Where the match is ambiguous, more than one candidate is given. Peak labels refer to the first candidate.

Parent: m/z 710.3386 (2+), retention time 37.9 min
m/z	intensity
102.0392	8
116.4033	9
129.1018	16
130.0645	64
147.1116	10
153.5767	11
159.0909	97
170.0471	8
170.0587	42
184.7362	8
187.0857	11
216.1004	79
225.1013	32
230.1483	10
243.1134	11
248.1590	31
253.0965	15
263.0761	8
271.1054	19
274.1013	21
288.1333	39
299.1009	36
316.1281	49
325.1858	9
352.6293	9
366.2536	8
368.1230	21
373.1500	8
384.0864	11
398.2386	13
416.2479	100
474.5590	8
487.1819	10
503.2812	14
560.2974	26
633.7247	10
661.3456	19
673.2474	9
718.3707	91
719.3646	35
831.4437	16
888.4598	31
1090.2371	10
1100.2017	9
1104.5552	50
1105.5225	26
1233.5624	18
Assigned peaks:
147.1116  y(1) +K
248.1590  y(2) +T
416.2479  y(4) +PA
503.2812  y(5) +S
560.2974  y(6) +G
661.3456  y(7) +T
718.3707  y(8) +G
831.4437  y(9) +I
888.4598  y(10) +G
1104.5552  y(12) +SE
316.1281  b(2) +WE
129.1018  y(1)-H2O
230.1483  y(2)-H2O
398.2386  y(4)-H2O
288.1333  a(2)
274.1013  int(SEG)
159.0909  Imm-W
Peptide call: WESEGIGTGSPATK, 0.99
Elemental formula: C61H94N16O23; Theoretical neutral mass: 1418.6678 Da; Precursor mass error: -3.6 ppm; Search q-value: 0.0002; Organism: Nitrospira moscoviensis; Observed mass: 1418.663 Da

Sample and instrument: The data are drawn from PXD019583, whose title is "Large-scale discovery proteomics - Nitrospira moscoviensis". This one is from Nitrospira moscoviensis. Cleavage enzyme: trypsin. The mass spectrometer used for acquisition was Q Exactive.